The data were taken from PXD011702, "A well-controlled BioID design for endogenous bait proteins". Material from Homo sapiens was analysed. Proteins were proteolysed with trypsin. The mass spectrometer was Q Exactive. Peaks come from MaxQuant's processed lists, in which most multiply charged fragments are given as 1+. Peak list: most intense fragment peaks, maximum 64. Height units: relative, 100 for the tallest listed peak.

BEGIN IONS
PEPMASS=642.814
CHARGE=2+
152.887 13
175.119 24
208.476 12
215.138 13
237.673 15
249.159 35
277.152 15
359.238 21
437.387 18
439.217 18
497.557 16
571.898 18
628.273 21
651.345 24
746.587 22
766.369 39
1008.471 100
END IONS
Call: YLNQDYEALR
Chance of being right: 99%
Alternatives: none
PTMs: none
Molecular formula: C57H85N15O19
Calculated monoisotopic mass: 1283.6146 Da
Residues whose order the peaks leave open: Y1-L2, N3-Q4, Y6-E7, A8-L9
Matched peaks: y1 at 175.119 | a2 at 249.159 | b2 at 277.152 | y3 at 359.238 | y5 at 651.345 | y6 at 766.369 | y8 at 1008.471